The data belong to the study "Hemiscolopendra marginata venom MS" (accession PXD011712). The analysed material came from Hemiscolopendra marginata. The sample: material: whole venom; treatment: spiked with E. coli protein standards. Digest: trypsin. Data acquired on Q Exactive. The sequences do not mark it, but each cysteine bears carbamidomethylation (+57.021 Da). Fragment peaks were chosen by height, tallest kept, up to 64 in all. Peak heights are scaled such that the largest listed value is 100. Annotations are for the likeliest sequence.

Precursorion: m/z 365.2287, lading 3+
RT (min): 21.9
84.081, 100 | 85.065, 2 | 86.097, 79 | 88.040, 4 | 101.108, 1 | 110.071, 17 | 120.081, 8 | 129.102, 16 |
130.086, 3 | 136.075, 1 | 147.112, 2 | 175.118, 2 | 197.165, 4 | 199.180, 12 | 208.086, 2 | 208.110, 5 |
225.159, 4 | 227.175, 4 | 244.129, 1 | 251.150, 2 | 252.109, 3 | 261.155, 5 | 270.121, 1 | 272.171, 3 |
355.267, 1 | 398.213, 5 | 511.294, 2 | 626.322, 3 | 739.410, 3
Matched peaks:
147.112 y1 +K
261.155 y2 +N
398.213 y3 +H
511.294 y4 +L
626.322 y5 +D
739.410 y6 +L
355.267 b3 +KLI
129.102 y1-H2O
130.086 y1-NH3
244.129 y2-NH3
225.159 b2-NH3
101.108 a1
199.180 int(LI-CO)
227.175 int(LI)
251.150 int(LH)
252.109 int(HN)
84.081 immonium K-NH3
86.097 immonium L/I
88.040 immonium D
110.071 immonium H
Best match: KLILDLHNK
Chance of being right: 0.99
Mods: none
Precursor error: -1.1 ppm
Bonds covered: 6 of 8
Observed mass: 1092.664 Da
Residues whose order the peaks leave open: K1-I3